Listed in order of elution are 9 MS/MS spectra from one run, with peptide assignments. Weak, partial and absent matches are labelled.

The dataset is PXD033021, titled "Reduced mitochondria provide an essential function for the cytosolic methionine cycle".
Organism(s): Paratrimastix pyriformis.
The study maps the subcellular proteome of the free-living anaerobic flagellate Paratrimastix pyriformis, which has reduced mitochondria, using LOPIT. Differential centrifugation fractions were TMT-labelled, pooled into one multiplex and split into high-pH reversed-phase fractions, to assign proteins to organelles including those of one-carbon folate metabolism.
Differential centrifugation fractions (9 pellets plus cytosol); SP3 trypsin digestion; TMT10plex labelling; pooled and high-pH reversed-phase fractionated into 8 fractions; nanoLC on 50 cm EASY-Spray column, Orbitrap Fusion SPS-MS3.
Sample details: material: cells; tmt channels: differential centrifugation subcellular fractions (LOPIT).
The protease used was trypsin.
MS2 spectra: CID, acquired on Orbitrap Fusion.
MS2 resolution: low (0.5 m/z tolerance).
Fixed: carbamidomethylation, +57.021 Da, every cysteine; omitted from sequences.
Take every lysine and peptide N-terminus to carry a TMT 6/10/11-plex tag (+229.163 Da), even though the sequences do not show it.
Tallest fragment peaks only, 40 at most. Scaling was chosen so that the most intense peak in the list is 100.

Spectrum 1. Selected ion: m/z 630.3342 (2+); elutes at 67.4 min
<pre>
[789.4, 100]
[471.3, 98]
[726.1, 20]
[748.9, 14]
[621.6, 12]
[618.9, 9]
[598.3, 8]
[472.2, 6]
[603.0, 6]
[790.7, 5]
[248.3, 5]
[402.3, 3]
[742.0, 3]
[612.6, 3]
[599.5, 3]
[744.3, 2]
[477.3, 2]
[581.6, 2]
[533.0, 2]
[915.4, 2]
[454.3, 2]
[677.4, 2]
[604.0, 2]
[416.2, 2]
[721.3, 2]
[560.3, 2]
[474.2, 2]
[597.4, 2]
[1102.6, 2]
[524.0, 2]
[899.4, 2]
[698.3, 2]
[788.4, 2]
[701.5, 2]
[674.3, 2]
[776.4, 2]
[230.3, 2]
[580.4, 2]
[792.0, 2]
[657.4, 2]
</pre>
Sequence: MLEADPAQR
Confidence in the match: 65%
Peak assignments: 454.3 y4-NH3, 471.3 y4, 472.2 y4 13C, 474.2 b2, 621.6 precursor-H2O++, 674.3 b4, 789.4 b5

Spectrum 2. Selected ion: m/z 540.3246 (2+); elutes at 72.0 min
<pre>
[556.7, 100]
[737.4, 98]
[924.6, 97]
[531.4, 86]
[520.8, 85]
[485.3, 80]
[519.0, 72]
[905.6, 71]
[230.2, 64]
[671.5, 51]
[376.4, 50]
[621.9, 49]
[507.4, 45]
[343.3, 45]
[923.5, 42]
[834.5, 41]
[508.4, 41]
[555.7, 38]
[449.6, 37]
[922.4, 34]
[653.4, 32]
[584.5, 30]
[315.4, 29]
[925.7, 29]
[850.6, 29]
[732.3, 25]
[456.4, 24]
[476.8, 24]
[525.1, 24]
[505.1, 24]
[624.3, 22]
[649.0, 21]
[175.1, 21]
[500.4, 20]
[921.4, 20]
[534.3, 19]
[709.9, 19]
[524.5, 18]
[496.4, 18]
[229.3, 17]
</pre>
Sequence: unknown

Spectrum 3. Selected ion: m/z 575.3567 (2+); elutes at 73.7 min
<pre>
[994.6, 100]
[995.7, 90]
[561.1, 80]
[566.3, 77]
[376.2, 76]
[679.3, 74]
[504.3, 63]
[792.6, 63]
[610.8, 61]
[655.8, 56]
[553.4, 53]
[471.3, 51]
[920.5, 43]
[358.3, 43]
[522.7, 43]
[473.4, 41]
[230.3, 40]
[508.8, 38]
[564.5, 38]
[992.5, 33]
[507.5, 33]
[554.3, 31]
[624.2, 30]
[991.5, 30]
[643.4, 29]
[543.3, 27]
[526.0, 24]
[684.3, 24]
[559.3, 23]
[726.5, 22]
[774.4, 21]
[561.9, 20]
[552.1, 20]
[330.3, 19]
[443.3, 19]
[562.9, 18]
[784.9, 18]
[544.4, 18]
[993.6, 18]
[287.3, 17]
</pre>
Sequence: GALTAMK
Confidence in the match: 70%
Peak assignments: 287.3 b1, 330.3 a2, 358.3 b2, 376.2 y1, 443.3 a3, 471.3 b3, 507.5 y2, 566.3 precursor-H2O++, 643.4 b5, 679.3 y4, 774.4 b6, 792.6 y5

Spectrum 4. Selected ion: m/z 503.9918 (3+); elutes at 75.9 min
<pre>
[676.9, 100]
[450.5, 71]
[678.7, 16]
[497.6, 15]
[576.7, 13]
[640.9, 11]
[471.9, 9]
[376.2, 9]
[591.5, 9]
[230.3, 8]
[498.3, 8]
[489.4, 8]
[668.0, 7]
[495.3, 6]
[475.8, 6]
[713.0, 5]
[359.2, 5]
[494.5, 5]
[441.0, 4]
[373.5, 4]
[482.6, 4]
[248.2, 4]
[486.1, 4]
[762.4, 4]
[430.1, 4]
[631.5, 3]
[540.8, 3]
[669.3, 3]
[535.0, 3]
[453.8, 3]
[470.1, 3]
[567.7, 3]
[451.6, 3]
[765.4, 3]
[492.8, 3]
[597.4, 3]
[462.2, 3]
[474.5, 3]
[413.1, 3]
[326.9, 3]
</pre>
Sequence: EASLFKK
Confidence in the match: 80%
Peak assignments: 376.2 y1, 430.1 b2, 497.6 y4++, 540.8 y5++, 576.7 y6++

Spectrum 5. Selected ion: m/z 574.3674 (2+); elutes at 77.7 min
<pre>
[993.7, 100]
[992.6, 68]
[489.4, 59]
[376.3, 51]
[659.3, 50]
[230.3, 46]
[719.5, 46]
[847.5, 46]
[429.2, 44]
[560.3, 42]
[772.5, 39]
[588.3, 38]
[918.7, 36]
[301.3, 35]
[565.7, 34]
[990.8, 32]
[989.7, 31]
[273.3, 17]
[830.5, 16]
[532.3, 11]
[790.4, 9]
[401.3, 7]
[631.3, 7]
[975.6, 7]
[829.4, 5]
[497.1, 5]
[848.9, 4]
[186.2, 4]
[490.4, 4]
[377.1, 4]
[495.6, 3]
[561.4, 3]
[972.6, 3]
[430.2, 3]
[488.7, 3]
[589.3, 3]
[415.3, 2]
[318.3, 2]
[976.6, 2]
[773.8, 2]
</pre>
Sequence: no reliable match

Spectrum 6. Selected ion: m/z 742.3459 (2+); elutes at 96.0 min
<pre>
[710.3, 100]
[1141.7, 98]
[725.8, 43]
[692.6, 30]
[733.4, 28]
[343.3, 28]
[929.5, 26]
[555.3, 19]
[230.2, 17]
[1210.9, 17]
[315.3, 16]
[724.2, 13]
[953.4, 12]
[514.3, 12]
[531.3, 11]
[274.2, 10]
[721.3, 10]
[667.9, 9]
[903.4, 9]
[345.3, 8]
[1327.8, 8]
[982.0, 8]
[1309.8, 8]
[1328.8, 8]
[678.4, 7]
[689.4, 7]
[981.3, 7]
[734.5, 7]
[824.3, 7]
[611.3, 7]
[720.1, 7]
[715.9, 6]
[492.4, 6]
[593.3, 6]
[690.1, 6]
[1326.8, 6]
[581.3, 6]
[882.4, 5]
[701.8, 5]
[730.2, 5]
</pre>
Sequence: WDEGGEMFQR
Confidence in the match: 70%
Peak assignments: 514.3 b2-NH3, 531.3 b2, 581.3 y4, 689.4 a4, 710.3 y5, 733.4 precursor-H2O++, 824.3 y7, 903.4 b6, 953.4 y8

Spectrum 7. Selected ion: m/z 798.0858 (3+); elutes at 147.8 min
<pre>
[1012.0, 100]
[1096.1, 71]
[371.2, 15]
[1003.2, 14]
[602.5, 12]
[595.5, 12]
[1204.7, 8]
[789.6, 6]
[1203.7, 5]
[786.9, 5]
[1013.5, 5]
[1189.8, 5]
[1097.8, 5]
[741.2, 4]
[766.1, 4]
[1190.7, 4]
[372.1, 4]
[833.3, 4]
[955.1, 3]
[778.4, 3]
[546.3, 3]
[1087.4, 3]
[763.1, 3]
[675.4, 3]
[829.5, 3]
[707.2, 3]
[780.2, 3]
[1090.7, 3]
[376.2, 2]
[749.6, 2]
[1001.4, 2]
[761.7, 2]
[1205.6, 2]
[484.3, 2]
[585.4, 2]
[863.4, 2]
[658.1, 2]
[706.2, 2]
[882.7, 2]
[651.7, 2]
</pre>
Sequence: EIIEDFNVPPHTWTLPAPS
Confidence in the match: 90%
Peak assignments: 371.2 y4, 372.1 y4 13C, 484.3 y5, 595.5 b8++, 602.5 y11++, 829.5 b5, 955.1 b14++, 1012.0 b15++, 1090.7 b7, 1189.8 b8, 1190.7 b8 13C, 1203.7 y11

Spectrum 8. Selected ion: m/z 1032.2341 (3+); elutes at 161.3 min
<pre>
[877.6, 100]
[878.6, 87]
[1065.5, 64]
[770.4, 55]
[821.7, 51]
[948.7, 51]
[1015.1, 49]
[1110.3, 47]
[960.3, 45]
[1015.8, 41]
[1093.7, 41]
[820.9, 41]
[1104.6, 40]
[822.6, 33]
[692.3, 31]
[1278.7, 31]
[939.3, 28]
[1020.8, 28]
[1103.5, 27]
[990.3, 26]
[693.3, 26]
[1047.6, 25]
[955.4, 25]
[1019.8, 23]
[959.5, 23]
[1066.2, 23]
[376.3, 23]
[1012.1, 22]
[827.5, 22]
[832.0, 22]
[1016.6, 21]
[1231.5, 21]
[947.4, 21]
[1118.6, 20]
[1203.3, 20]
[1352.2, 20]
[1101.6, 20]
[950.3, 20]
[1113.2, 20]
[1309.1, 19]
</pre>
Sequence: LFVDGTQLPEGLAALYGTAAGQGATSK
Confidence in the match: 90%
Peak assignments: 376.3 y1, 692.3 y5, 821.7 b14++, 877.6 y7, 939.3 y18-H2O++, 948.7 y8, 959.5 b16++, 1019.8 y9, 1103.5 b8 or y10-NH3

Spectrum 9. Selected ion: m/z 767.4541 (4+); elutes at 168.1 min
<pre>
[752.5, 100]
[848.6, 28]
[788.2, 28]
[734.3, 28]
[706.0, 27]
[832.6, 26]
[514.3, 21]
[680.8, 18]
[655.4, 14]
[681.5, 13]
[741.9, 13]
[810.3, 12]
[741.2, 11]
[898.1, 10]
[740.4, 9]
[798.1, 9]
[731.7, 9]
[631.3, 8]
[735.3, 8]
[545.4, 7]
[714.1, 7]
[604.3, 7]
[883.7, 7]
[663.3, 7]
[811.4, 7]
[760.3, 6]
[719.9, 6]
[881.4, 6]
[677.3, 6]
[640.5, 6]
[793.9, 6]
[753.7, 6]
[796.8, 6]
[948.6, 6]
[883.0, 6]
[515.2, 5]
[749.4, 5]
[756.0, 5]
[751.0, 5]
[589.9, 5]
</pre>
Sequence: unassigned